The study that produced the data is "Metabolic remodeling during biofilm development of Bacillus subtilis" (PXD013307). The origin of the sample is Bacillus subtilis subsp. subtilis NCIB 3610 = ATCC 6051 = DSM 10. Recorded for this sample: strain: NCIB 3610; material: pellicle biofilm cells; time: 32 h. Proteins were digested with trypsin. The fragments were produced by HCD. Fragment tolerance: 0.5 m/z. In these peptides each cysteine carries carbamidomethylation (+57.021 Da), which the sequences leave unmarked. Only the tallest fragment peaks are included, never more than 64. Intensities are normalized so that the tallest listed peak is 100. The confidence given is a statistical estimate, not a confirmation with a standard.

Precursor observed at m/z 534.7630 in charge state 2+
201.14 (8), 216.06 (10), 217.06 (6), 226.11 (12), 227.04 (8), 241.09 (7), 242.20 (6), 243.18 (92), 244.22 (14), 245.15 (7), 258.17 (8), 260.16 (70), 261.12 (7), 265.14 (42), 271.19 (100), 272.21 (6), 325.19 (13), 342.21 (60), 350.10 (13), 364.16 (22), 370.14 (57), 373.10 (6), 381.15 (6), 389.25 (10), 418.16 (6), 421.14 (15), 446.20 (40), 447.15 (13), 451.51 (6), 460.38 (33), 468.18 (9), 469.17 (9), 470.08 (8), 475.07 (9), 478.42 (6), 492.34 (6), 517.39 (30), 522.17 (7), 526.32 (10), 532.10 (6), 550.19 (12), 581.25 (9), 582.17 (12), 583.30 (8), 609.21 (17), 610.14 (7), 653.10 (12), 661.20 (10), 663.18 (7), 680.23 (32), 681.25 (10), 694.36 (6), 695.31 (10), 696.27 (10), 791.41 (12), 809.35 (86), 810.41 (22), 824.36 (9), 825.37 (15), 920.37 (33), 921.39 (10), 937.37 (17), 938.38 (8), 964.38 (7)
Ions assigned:
mz,ion
809.35,y6
260.16,y2 or b2
446.20,y3
680.23,y5
810.41,y6 iso1
937.37,y7
609.21,y4
447.15,y3 iso1
791.41,y6-H2O or b6-H2O
681.25,y5 iso1
389.25,b3
469.17,y7 2+
938.38,y7 iso1
663.18,y5-NH3
610.14,y4 iso1
What it could be: {"MQEAYWLK": 0.99}
Elemental formula: C50H73N11O13S; Calculated monoisotopic mass: 1067.5110 Da; Precursor mass error: +0.4 ppm; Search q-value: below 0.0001; Protein: Plipastatin synthase subunit D (ppsD, P94459); Order taken from the database: W6-K8